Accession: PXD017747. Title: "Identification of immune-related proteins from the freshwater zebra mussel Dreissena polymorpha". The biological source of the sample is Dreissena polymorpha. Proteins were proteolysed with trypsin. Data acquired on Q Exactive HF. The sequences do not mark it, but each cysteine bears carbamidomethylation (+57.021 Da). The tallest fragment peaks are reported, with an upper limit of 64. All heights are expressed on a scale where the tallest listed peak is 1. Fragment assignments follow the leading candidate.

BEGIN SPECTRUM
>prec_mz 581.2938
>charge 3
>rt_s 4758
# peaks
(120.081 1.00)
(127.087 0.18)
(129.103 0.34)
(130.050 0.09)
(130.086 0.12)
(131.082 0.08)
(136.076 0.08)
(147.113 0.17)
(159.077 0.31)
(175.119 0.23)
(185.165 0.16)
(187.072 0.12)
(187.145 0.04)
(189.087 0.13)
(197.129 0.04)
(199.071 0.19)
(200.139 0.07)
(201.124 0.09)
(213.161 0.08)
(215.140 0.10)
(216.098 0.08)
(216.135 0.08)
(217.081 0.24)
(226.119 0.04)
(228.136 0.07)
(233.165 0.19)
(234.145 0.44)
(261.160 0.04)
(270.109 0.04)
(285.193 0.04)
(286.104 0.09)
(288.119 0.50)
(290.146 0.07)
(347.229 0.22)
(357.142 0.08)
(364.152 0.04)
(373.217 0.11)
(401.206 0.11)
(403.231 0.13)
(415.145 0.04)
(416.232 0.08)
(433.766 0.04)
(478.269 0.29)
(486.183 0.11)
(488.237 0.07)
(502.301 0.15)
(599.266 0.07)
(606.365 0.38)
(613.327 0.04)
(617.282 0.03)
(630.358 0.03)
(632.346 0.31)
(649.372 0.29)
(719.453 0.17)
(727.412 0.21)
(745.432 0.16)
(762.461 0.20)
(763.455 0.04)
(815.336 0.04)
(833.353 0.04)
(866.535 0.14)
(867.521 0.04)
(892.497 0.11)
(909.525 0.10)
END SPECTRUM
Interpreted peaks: 147.11 y1 | 234.15 y2 | 347.23 y3 | 478.27 y4 | 649.37 y5 | 762.46 y6 | 909.53 y7 | 159.08 b2 | 288.12 b3 | 401.21 b4 | 488.24 b5 | 617.28 b6 | 833.35 b8 | 129.10 y1-H2O | 130.09 y1-NH3 | 216.14 y2-H2O | 632.35 y5-NH3 | 745.43 y6-NH3 | 373.22 y6-NH3++ | 892.50 y7-NH3 | 270.11 b3-H2O | 599.27 b6-H2O | 815.34 b8-H2O | 131.08 a2 | 187.07 internal GE | 189.09 internal SE-CO | 199.07 internal SE-H2O | 201.12 internal IS | 217.08 internal SE | 233.17 internal FI-CO | 261.16 internal FI | 285.19 internal IK(+43.01) | 364.15 internal SEF | 416.23 internal IK(+43.01)M | 120.08 imm. F
Best hit: TGEISESEFIK(+43.01)MLSK [0.90]
Modifications: carbamylation on K11; Monoisotopic mass: 1740.8604 Da; Precursor error: -0.5 ppm; Matched intensity: 68%; Species: Dreissena polymorpha; Neutral mass: 1740.860 Da